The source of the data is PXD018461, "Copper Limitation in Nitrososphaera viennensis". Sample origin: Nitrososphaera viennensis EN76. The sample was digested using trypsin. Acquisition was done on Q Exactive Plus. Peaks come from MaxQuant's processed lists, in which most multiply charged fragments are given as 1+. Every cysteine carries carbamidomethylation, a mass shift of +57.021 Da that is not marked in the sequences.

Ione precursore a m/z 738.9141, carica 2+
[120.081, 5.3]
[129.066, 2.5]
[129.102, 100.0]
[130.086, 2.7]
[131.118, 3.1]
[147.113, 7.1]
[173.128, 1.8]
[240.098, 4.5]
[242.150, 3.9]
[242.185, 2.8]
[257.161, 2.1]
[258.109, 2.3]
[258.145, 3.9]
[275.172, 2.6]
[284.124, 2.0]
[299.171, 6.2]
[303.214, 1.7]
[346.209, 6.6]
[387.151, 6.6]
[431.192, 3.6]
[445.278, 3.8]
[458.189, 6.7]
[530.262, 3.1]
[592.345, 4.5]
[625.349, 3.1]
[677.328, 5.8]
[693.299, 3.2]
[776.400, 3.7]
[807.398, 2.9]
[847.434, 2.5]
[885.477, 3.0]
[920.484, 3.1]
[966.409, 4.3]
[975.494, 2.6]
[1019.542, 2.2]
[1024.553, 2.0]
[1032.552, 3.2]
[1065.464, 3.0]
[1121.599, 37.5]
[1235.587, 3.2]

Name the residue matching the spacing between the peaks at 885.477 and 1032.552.
Peak-to-peak difference 147.075; matches phenylalanine (F), residue mass 147.068.

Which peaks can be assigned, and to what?
120.081 → Imm-F
129.102 → y1-H2O+
130.086 → y1-NH3+
147.113 → y1+
257.161 → y2-H2O+
258.145 → y2-NH3+
275.172 → y2+
284.124 → internal-PGE
299.171 → internal-VAQ
346.209 → y3+
431.192 → internal-PGEF
445.278 → y4+
530.262 → internal-PGEFV
592.345 → y5+
625.349 → y11++
677.328 → internal-PGEFVF
885.477 → b9+
1024.553 → y9+
1032.552 → b10+
1121.599 → y10+

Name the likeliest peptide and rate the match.
GGIKPGEFVFVAQK - secure, 99%

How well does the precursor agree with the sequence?
The mass error is 0.0 ppm, as the calculated m/z is 738.9141.

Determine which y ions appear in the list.
y1, y2, y3, y4, y5, y9, y10 and y11.